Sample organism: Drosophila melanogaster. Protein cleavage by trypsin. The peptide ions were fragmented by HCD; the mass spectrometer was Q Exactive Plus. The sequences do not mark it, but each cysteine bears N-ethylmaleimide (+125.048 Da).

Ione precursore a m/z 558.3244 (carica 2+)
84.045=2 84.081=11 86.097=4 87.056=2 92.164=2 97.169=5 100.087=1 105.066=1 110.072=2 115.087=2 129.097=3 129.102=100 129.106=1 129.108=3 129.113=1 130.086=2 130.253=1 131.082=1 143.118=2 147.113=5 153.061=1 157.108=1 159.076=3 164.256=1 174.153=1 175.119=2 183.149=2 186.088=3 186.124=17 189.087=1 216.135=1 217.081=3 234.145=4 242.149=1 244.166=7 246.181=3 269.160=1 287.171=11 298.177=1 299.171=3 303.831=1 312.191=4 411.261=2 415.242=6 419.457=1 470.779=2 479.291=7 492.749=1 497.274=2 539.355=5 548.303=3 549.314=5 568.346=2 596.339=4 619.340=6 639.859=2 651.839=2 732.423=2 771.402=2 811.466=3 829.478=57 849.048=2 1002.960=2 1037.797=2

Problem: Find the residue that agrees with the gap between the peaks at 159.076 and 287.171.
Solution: That is a gap of 128.095, so it matches lysine (K) (residue mass 128.095).

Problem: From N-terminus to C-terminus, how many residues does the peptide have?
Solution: The peptide has 11 residues.

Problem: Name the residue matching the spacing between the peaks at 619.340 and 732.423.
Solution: The difference is 113.083, which corresponds to leucine or isoleucine (L/I), residue mass 113.084.

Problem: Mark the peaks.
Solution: y1 (147.11) | y2 (234.15) | y5 (548.30) | y6 (619.34) | y7 (732.42) | y8 (829.48) | y8^2 (415.24) | y9^2 (479.29) | b2 (159.08) | b3 (287.17) | b6 (568.35) | y1-18 (129.10) | y1-17 (130.09) | y2-18 (216.14) | y8-18 (811.47) | y9-17^2 (470.78) | b3-18 (269.16) | a2 (131.08) | precursor-18^2 (549.31) | int PIASQ (497.27) | int PIASQV (596.34) | imm(Q-17) (84.05) | imm(K-17) (84.08) | imm(L/I) (86.10)

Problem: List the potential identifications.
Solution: {"TGKPIASQVSK": "almost certain"}